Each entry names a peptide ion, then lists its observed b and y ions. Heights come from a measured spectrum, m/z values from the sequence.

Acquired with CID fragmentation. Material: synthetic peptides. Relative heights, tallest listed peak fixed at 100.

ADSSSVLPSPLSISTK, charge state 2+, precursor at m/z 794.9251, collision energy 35
248.160/1 y2;
274.103/1 b3;
335.193/3 y3;
361.135/1 b4;
448.167/3 b5;
448.277/3 y4;
465.269/1 y9++;
521.811/1 y10++;
535.309/2 y5;
547.236/11 b6;
571.345/1 y11++;
648.393/1 y6;
658.377/1 y13++;
660.320/30 b7;
701.893/1 y14++;
745.445/4 y7;
757.373/1 b8;
759.406/1 y15++;
832.477/3 y8;
844.405/2 b9;
929.530/100 y9;
1042.614/44 y10;
1054.542/2 b11;
1141.573/4 b12;
1141.683/4 y11;
1228.715/2 y12;
1254.658/3 b13;
1315.747/1 y13;
1341.690/1 b14;
1442.737/1 b15

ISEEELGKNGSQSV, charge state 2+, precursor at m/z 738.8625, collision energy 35
330.166/2 b3;
333.177/4 y3;
360.188/1 y7++;
420.209/2 y4;
443.729/1 b8++;
445.241/1 y9++;
459.209/10 b4;
477.230/4 y5;
529.262/1 b10++;
574.283/3 y11++;
588.251/31 b5;
591.273/25 y6;
636.807/32 b12++;
638.804/10 y12++;
680.323/53 b13++;
682.320/5 y13++;
701.335/53 b6;
719.368/27 y7;
758.357/19 b7;
776.390/100 y8;
886.452/27 b8;
889.474/38 y9;
1000.495/13 b9;
1018.516/14 y10;
1057.516/10 b10;
1144.548/19 b11;
1147.559/8 y11;
1272.607/14 b12;
1276.602/1 y12;
1363.634/1 y13

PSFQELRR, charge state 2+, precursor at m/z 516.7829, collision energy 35
175.119/68 y1;
185.092/17 b2;
287.177/5 y4++;
331.220/10 y2;
332.160/14 b3;
351.206/9 y5++;
424.741/54 y6++;
444.304/64 y3;
460.219/39 b4;
468.257/56 y7++;
573.347/16 y4;
589.262/21 b5;
701.405/11 y5;
702.346/10 b6;
848.474/7 y6;
858.447/100 b7;
935.506/3 y7

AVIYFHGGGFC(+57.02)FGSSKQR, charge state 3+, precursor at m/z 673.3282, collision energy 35
216.140/1 y3++;
284.197/12 b3;
303.172/5 y5++;
303.178/5 y2;
331.683/3 y6++;
366.197/4 b6++;
405.217/8 y7++;
423.219/2 b8++;
431.272/7 y3;
447.260/7 b4;
451.730/3 b9++;
485.232/9 y8++;
518.305/10 y4;
525.264/2 b10++;
558.766/9 y9++;
587.277/9 y10++;
594.329/11 b5;
605.279/12 b11++;
605.337/12 y5;
615.788/6 y11++;
644.299/65 y12++;
662.358/43 y6;
707.324/5 b13++;
712.828/78 y13++;
731.388/13 b6;
750.840/11 b14++;
786.362/80 y14++;
788.409/12 b7;
794.356/9 b15++;
809.426/24 y7;
845.430/10 b8;
858.404/11 b16++;
867.894/97 y15++;
902.452/16 b9;
922.433/9 b17++;
924.436/100 y16++;
969.457/5 y8;
1049.520/5 b10;
1116.526/1 y9;
1173.547/3 y10;
1209.551/2 b11;
1230.568/1 y11;
1287.590/2 y12;
1356.619/1 b12;
1413.641/1 b13;
1500.673/1 b14;
1587.705/1 b15;
1715.800/1 b16